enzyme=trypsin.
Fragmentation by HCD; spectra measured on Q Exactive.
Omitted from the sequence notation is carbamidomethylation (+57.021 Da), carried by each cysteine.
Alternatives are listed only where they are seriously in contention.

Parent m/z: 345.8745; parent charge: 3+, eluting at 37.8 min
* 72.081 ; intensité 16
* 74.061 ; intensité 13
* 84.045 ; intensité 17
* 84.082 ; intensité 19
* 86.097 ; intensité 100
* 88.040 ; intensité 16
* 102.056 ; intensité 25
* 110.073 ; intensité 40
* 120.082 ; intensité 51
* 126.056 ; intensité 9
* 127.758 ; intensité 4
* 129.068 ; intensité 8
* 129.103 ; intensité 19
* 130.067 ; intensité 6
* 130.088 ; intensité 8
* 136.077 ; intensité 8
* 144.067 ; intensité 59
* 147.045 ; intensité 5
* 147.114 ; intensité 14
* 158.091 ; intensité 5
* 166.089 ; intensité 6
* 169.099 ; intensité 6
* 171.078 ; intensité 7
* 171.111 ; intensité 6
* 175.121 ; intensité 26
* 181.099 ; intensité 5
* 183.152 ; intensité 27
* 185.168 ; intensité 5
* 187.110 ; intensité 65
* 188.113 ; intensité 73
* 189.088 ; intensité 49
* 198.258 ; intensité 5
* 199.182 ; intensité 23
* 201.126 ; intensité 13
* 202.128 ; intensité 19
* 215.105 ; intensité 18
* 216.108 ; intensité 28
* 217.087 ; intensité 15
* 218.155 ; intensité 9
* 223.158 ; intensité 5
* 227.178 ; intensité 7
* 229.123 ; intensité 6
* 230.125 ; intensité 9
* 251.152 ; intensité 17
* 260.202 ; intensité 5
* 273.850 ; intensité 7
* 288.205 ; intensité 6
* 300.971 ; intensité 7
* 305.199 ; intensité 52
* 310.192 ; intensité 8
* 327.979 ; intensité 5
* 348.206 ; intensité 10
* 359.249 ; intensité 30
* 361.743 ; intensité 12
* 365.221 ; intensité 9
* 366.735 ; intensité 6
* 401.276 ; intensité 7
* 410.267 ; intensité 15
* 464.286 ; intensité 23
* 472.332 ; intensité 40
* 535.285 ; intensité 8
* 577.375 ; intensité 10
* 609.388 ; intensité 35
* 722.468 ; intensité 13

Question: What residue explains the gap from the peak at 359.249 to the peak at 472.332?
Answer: Difference 113.083, in line with leucine or isoleucine (L/I) (residue mass 113.084).

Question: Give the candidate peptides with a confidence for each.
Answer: DTPLHIAIR, probability 0.99

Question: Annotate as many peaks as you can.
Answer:
175.121 y1
288.205 y2
359.249 y3
472.332 y4
609.388 y5
305.199 y5++
722.468 y6
361.743 y6++
410.267 y7++
217.087 b2
158.091 y1-NH3
88.040 a1
189.088 a2
348.206 int. PLH
74.061 imm(T)
86.097 imm(L/I)
110.073 imm(H)

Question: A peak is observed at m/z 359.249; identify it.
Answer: The peak at m/z 359.249 belongs to y3, i.e. the last 3 residues (AIR), charge 1+.